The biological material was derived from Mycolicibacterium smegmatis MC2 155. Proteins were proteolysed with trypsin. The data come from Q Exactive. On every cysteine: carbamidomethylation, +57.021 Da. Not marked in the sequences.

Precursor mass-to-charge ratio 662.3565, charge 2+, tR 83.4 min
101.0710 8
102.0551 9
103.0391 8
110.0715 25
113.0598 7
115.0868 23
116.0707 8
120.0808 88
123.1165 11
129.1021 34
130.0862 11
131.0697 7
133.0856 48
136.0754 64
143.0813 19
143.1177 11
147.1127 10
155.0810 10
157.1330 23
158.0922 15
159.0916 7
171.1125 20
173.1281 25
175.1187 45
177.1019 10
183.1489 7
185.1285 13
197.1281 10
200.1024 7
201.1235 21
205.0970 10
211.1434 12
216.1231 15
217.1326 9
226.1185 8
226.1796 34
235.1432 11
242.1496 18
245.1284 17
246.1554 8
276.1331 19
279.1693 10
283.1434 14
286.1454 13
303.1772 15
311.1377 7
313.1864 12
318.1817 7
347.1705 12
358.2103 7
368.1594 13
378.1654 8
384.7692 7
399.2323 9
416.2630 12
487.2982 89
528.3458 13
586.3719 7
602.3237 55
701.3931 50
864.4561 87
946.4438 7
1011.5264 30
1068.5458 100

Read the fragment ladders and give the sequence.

The precursor sits at m/z 662.3565 with charge 2+, so the neutral mass is 1322.698 Da.

Here is the y series, read from the C-terminus and starting from water plus a proton (19.018):
y1 175.1187: +156.1009 = R
y2 246.1554: +71.0367 = A
y3 303.1772: +57.0218 = G
y4 416.2630: +113.0858 = L/I
y5 487.2982: +71.0352 = A
y6 602.3237: +115.0255 = D
y7 701.3931: +99.0694 = V
y8 864.4561: +163.0630 = Y
y9 1011.5264: +147.0703 = F
y10 1068.5458: +57.0194 = G
Gap between the last y ion and the whole peptide (MH+): 255.16 = perhaps R + V (order unknown)

We read the b series from the N-terminus, starting from a proton (1.007):
b2 143.0813: +142.0740 = maybe A + A
b4 313.1864: +170.1051 = perhaps A + V, or G + L/I (order unknown)

Across the two ladders, b 143.0813 to the complement of y 1068.5458: 113.09 = L/I

Partial sequence: {142.0740}LGFYVDALGAR. I and L are not distinguished.

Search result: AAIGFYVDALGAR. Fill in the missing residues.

AA weighs 142.074, for the gap of 142.0740.
Calculated mass 1322.698 Da; observed 1322.698 Da.

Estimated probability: 0.99
Matched peaks:
m/z 175.1187: y1
m/z 246.1554: y2
m/z 303.1772: y3
m/z 416.2630: y4
m/z 487.2982: y5
m/z 602.3237: y6
m/z 701.3931: y7
m/z 864.4561: y8
m/z 1011.5264: y9
m/z 1068.5458: y10
m/z 143.0813: b2
m/z 313.1864: b4
m/z 158.0922: y1-NH3
m/z 399.2323: y4-NH3
m/z 115.0868: a2
m/z 143.1177: int. IG-CO
m/z 157.1330: int. AI-CO
m/z 171.1125: int. IG
m/z 177.1019: int. GF-CO
m/z 185.1285: int. AI
m/z 205.0970: int. GF
m/z 242.1496: int. AIG
m/z 283.1434: int. FY-CO
m/z 311.1377: int. FY
m/z 318.1817: int. IGF
m/z 368.1594: int. GFY
m/z 378.1654: int. YVD
m/z 120.0808: Imm-F
m/z 136.0754: Imm-Y